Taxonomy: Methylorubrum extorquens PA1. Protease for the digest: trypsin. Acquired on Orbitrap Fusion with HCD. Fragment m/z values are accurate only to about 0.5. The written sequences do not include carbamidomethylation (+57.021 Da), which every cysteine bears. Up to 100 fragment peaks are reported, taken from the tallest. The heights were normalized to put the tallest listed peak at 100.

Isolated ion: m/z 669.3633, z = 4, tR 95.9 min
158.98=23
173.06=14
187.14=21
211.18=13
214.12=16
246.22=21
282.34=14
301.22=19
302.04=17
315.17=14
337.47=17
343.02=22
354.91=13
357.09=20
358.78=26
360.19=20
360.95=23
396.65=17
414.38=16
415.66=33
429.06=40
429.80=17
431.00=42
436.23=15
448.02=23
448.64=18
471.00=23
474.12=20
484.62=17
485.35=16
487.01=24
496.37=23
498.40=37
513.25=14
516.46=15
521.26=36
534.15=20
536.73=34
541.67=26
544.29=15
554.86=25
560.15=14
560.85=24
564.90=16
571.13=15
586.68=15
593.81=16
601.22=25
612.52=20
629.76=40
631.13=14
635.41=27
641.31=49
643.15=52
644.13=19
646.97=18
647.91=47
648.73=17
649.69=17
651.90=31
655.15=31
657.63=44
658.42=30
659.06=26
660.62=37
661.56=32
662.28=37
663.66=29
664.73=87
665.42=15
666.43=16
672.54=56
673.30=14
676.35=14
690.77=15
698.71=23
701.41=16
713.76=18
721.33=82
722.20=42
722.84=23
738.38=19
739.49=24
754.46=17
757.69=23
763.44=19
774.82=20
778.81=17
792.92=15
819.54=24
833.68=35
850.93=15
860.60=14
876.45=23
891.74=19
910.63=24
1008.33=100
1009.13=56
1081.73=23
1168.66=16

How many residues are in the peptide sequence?
24 residues in total.

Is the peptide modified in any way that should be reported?
No reportable modification.

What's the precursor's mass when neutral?
2673.424 Da, calculated as (m/z − 1.00728) × 4.

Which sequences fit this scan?
VSLNVFPVVGHVWQFAHSVVPEAR (98%)

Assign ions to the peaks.
y18^2	1008.33
y18^3	672.54
b6	660.62
b7-H2O or y7-H2O	739.49
y19^2	1081.73
y8-H2O	876.45
y2	246.22
b2	187.14
y13^2	763.44
b4	414.38
y5	571.13
b5	513.25
y15^2	860.60

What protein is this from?
Alpha/beta hydrolase (KEC54_00415, A0AAX3WF01), residues 266 to 289.

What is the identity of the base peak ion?
The annotation at m/z 1008.33 is y18^2, which stands for the last 18 residues (PVVGHVWQFAHSVVPEAR), charge 2+.

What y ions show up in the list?
y2, y5, y13, y15, y18 and y19.